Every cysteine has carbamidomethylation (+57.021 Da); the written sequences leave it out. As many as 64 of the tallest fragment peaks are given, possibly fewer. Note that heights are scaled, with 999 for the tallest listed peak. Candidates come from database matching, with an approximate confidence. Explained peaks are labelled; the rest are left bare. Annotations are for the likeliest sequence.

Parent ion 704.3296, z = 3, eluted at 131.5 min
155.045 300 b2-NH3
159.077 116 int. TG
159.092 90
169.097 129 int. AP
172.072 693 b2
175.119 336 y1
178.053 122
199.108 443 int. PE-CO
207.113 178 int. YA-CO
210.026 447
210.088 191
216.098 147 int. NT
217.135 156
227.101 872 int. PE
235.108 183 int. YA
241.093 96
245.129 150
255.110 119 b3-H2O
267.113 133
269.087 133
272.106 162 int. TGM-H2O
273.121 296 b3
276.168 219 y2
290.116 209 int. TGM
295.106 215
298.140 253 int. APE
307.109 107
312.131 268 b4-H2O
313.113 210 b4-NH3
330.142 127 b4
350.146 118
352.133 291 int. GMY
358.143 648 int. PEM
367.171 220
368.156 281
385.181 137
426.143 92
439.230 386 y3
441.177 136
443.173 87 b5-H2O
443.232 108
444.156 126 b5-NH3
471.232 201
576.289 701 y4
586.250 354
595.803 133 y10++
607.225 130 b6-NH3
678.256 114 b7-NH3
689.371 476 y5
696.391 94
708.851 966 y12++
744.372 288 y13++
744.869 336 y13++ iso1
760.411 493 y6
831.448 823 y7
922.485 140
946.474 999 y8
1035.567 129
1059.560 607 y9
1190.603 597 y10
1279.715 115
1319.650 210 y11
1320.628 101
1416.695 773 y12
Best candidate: GNTGMYAPEMLDAALHYTR 99%
Mods: none | Elemental formula: C91H139N25O29S2 | Theoretical neutral mass: 2109.9612 Da | Mass error: +2.7 ppm | Bond coverage: 16 of 18 | Protein's organism: Leishmania tarentolae

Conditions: Species listed for the study: Leishmania tarentolae and Trypanosoma cruzi cruzi. The protease here was trypsin. MS/MS on Q Exactive, fragmentation by HCD.